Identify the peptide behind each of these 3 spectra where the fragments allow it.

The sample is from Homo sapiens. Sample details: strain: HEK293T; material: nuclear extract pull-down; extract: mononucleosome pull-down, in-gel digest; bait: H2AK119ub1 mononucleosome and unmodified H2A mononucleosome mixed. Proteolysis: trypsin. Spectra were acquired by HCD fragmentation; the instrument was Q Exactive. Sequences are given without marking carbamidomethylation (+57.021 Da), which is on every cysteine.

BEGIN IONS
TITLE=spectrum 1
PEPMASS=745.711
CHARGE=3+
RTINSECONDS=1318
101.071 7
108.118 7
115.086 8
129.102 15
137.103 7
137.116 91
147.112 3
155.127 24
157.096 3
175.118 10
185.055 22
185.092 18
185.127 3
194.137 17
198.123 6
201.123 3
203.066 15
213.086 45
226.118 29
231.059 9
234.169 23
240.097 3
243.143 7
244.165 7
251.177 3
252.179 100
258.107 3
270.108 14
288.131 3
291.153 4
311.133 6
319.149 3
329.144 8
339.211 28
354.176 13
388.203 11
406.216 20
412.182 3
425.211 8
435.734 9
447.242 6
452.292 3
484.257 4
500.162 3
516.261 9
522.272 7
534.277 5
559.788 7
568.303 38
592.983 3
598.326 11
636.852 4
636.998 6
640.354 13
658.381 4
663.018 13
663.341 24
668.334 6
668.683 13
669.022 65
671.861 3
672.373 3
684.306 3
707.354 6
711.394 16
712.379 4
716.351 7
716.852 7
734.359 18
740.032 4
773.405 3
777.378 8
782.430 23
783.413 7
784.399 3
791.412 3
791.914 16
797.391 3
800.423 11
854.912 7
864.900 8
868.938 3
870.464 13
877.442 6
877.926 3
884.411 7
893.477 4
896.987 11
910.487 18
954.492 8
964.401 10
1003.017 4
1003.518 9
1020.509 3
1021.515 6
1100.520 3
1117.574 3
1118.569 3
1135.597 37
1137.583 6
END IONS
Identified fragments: none made
Best candidate: no confident match

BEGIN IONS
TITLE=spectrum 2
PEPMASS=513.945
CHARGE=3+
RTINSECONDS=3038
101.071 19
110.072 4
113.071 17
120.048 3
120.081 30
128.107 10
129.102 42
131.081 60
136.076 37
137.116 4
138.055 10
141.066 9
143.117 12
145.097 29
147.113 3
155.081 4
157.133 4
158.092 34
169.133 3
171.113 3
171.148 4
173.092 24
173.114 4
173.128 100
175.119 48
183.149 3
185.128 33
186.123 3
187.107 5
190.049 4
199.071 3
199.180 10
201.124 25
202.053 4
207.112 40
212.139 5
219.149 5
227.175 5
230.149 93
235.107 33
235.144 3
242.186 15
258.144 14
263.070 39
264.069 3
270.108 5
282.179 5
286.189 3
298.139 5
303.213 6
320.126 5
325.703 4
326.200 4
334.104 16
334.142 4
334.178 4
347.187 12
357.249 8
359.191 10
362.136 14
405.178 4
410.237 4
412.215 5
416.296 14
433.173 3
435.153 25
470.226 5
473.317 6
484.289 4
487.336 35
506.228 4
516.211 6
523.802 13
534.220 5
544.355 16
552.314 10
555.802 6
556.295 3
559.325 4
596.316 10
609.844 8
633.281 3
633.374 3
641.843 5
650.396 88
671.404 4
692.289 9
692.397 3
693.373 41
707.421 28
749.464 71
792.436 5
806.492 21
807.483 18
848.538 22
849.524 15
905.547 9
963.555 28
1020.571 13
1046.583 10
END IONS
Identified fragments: none made
Best candidate: none found

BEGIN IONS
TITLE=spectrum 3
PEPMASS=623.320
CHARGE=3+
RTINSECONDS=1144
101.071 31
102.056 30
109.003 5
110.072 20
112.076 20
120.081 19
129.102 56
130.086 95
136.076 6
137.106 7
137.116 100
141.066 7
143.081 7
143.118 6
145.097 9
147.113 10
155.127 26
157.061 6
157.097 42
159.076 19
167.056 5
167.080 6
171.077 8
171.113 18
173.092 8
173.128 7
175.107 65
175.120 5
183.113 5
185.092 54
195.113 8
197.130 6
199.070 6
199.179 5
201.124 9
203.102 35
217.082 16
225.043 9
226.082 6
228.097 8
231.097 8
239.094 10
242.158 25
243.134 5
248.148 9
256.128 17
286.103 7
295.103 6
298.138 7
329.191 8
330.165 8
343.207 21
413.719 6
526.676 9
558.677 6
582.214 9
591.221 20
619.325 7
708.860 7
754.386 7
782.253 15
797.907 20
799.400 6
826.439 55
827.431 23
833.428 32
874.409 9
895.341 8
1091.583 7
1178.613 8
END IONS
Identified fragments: none made
Best candidate: no reliable match